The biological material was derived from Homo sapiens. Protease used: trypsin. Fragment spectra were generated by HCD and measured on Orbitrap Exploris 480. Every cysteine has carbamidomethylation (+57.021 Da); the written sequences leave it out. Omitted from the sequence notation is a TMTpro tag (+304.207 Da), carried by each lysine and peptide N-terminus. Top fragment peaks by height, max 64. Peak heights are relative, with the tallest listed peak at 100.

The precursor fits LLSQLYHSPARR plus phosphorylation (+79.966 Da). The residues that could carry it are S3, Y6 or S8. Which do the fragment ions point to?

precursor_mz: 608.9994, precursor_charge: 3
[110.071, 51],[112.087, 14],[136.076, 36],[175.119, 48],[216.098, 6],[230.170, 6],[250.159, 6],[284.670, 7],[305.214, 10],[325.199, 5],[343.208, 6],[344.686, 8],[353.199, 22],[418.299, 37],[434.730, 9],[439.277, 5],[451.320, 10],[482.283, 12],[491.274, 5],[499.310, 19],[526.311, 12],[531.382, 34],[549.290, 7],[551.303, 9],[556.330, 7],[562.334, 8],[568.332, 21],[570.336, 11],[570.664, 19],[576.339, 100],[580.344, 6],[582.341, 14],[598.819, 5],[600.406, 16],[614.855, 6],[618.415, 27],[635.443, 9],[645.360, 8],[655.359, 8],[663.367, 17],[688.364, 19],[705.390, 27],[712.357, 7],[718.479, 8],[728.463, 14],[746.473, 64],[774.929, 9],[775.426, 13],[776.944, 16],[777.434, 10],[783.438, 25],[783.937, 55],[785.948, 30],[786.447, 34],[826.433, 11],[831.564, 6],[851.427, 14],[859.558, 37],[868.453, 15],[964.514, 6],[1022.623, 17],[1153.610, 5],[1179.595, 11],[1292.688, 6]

Agreement with b7(2+) at 580.344 and b6 at 1022.623 is found for S8 but not for Y6. S8 accounts for b3 at 618.415, b4 at 746.473 and b5 at 859.558, which S3 cannot do. Modification site S8, peptide LLSQLYHS[Phospho]PARR.

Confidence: 99%
Assignments:
ion	m/z
precursor-H3PO4(3+)	576.339
b4	746.473
immonium H	110.071
y1	175.119
b5	859.558
b1	418.299
immonium Y	136.076
b2	531.382
y6-H3PO4	705.390
b3	618.415
y6-H3PO4(2+)	353.199
y5-H3PO4	568.332
y4	499.310
b6	1022.623
b11-H3PO4(2+)	776.944
b3-H2O	600.406
y7-H3PO4	868.453
b4-H2O	728.463
immonium R-NH3	112.087
y4-NH3	482.283
whole tag	305.214
y7-H3PO4(2+)	434.730
a4	718.479
y11-H3PO4(2+)	655.359
y5-H3PO4(2+)	284.670
b7(2+)	580.344
a5	831.564
b8-H3PO4(2+)	614.855
y4(2+)	250.159
internal-SQ	216.098
y10-H3PO4(2+)	598.819
internal-PAR	325.199
y8-H3PO4(2+)	491.274